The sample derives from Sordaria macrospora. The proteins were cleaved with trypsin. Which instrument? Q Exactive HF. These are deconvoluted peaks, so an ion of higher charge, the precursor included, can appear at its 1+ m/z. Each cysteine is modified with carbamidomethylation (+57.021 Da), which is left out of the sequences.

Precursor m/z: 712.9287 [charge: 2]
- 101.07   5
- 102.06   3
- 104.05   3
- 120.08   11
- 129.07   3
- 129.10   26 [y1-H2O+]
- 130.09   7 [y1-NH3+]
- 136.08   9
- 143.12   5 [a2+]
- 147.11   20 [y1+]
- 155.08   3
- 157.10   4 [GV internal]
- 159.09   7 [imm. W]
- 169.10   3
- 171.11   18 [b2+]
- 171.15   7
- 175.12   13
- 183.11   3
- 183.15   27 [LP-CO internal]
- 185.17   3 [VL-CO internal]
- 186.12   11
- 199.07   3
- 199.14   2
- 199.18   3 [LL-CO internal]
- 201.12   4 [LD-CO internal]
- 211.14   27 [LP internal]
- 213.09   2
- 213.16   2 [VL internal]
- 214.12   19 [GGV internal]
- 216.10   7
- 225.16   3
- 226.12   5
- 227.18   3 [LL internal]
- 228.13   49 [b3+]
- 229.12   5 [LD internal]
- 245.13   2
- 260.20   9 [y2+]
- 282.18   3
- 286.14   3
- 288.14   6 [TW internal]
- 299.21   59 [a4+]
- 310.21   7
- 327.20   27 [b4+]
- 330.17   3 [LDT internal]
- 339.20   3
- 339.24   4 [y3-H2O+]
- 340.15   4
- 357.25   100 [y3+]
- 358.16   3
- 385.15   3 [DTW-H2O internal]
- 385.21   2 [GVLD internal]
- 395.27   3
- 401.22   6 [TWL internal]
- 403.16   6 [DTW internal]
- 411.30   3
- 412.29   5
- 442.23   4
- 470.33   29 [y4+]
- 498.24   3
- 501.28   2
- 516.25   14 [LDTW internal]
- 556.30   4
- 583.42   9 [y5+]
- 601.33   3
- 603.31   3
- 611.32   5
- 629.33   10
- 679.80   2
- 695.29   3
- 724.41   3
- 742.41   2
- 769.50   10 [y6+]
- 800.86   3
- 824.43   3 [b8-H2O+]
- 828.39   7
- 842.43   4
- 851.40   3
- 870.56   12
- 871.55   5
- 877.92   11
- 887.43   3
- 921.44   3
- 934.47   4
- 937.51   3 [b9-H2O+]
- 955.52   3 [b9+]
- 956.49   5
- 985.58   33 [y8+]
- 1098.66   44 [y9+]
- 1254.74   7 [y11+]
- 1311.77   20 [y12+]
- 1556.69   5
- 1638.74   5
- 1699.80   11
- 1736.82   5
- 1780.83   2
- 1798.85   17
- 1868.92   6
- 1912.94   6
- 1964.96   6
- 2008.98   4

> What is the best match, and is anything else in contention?
IGGVLDTWLLPLK (prob. 99%)

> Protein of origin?
Carbonic anhydrase (cas1, C1L335), residues 116 to 128.

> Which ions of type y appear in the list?
y1, y2, y3, y4, y5, y6, y8, y9, y11 and y12.